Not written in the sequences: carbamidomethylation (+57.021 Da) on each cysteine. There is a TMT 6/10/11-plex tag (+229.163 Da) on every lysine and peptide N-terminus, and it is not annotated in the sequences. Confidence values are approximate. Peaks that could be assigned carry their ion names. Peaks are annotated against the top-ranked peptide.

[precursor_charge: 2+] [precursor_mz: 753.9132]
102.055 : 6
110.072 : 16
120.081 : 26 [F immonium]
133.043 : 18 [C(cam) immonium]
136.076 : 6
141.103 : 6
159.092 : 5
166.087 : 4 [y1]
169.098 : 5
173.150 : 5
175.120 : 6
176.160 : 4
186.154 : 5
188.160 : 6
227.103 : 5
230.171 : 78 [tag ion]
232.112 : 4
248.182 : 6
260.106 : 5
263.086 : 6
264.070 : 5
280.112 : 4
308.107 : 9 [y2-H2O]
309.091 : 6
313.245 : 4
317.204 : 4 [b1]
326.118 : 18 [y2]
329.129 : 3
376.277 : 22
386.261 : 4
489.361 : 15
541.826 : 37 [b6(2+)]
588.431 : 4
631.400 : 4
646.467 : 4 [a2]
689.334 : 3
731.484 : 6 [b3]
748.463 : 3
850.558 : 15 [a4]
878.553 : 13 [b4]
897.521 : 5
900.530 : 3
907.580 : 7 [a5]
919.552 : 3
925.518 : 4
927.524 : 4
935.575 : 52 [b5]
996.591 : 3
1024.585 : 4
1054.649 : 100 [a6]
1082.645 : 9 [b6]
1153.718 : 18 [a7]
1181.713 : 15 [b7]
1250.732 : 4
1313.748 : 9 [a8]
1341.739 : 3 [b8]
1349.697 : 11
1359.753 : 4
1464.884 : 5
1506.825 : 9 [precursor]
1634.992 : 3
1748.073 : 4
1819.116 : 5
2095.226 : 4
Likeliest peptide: SKGFGFVCF
Estimated probability: 0.99
Chemical formula: C66[13C]8H109N13[15N]2O16S
Neutral mass: 1505.812 Da
Termini: one end was not made by the enzyme
Order not shown by the fragments: K2-G3

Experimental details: Species: Homo sapiens. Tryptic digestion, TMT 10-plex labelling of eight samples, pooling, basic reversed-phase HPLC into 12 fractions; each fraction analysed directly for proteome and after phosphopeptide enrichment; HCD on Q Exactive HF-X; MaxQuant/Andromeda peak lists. Sample conditions: strain: iPSC line with NKX2-1 GFP and SFTPC tdTomato reporters; material: iPSC-derived alveolar epithelial type 2 cells; genotype: doxycycline-inducible KRAS G12D in AAVS1; extract: whole proteome; tmt mix: doxycycline vs vehicle. Peptides were produced with trypsin as the protease. Instrument = Q Exactive HF-X. Fragments with a clear isotope pattern were recalculated as singly charged ions.